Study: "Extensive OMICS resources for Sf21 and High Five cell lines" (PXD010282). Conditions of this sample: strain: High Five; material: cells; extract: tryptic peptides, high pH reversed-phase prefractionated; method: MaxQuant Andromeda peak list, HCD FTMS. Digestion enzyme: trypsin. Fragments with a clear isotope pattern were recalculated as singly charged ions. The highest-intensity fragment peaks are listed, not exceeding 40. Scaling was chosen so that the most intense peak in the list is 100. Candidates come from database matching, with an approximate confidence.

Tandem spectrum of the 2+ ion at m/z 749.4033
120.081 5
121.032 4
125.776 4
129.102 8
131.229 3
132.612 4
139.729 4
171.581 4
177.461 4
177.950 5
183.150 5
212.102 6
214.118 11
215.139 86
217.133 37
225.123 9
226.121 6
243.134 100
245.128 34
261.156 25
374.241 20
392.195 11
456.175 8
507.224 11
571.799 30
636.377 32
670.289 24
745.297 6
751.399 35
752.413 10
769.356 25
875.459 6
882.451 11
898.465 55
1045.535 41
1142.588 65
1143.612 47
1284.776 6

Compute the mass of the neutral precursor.
It comes to 1496.792 Da, via (m/z − 1.00728) × 2.

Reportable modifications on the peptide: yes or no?
Yes. Modification list: deamidation on N7.

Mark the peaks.
261.156: y2 +NK
374.241: y3 +I
636.377: y5 +YV
751.399: y6 +N[Deamidated]
898.465: y7 +F
1045.535: y8 +F
1142.588: y9 +P
571.799: y9^2+
243.134: b2 +EL
129.102: y1-18
225.123: b2-18
215.139: a2
217.133: internal PF-28
245.128: internal PF
392.195: internal PFF
507.224: internal PFFN[Deamidated]
670.289: internal PFFN[Deamidated]Y
769.356: internal PFFN[Deamidated]YV
120.081: immonium F

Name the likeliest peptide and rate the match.
ELLPFFN[Deamidated]YVINK
Posterior probability: 99%

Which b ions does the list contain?
b2.

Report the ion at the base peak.
m/z 243.134 is identified as b2, representing the first 2 residues (EL), charge 1+.

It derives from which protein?
Presequence protease, mitochondrial (LOC113504279, A0A7E5WQ74, Trichoplusia ni), residues 610 to 621; it is shared, with other genes numbering 1.